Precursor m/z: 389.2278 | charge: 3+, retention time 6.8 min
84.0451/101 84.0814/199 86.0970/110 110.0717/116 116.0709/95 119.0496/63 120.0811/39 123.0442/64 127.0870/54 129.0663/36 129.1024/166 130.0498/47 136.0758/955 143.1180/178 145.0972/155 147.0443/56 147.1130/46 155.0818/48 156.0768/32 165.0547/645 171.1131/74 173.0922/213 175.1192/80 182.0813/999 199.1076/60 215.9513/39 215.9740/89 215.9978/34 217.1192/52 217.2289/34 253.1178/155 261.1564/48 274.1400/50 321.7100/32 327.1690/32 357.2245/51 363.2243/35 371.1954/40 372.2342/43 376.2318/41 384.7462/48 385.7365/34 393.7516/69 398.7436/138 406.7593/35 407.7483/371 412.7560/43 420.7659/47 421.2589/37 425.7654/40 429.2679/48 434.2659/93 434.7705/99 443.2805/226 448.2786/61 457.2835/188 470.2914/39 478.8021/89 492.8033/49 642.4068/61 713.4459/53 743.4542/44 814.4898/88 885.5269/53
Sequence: GRKKTATAVAY (prob. 0.99)
Calculated monoisotopic mass: 1164.6615 Da
Matched intensity: 55%
Bond coverage: 5 of 10
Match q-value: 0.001
Organism: Hermetia illucens
Precursor neutral mass: 1164.662 Da
Peak assignments:
84.0451/101[?] 84.0814/199[imm. K-NH3] 86.0970/110[?] 110.0717/116[?] 116.0709/95[?] 119.0496/63[?] 120.0811/39[?] 123.0442/64[?] 127.0870/54[?] 129.0663/36[?] 129.1024/166[?] 130.0498/47[?] 136.0758/955[imm. Y] 143.1180/178[internal AV-CO] 145.0972/155[internal TA-CO] 147.0443/56[?] 147.1130/46[?] 155.0818/48[internal TA-H2O] 156.0768/32[?] 165.0547/645[?] 171.1131/74[internal AV] 173.0922/213[internal TA] 175.1192/80[?] 182.0813/999[y1] 199.1076/60[?] 215.9513/39[?] 215.9740/89[?] 215.9978/34[?] 217.1192/52[?] 217.2289/34[?] 253.1178/155[y2] 261.1564/48[?] 274.1400/50[internal TAT] 321.7100/32[b6^2+] 327.1690/32[?] 357.2245/51[?] 363.2243/35[b7-H2O^2+] 371.1954/40[?] 372.2342/43[b7^2+] 376.2318/41[?] 384.7462/48[?] 385.7365/34[?] 393.7516/69[?] 398.7436/138[b8-H2O^2+] 406.7593/35[?] 407.7483/371[b8^2+] 412.7560/43[?] 420.7659/47[?] 421.2589/37[?] 425.7654/40[?] 429.2679/48[?] 434.2659/93[?] 434.7705/99[?] 443.2805/226[?] 448.2786/61[b9-H2O^2+] 457.2835/188[b9^2+] 470.2914/39[?] 478.8021/89[?] 492.8033/49[b10^2+] 642.4068/61[b6] 713.4459/53[?] 743.4542/44[b7] 814.4898/88[b8] 885.5269/53[?]

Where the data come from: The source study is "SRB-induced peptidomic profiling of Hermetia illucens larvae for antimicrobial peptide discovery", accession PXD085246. Biological source: Hermetia illucens. Sample details: material: whole larvae; time: fifth-instar larvae, 24 h after challenge; treatment: untreated control; extract: 8 M urea lysate, ultrafiltration filtrate (peptides). Protease digestion: not performed. Mass spectrometer Q Exactive HF-X, fragmentation HCD.